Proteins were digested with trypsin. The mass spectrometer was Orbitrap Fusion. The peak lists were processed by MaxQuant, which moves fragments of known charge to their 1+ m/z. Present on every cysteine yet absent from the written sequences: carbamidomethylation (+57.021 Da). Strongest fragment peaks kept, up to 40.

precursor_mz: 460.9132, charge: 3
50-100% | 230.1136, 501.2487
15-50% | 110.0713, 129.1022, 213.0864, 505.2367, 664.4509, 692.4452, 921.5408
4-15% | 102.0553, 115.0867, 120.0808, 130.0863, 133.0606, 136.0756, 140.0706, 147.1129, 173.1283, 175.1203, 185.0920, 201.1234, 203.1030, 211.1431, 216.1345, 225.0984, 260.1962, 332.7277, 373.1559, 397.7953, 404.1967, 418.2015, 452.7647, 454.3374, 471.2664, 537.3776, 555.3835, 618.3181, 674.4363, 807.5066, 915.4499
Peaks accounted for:
102.0553  E immonium
110.0713  H immonium
173.1283  a2
175.1203  y1
201.1234  b2
418.2015  y4
505.2367  y5
618.3181  y6
915.4499  y9
Proposed sequence: LSHKPAELSGGER
Reliability: high, 99%
Modifications: none
Chemical formula: C58H97N19O20
Mass error: +1.5 ppm
Stretches of unproven order: L1-S2, H3-K4, P5-E7, G10-E12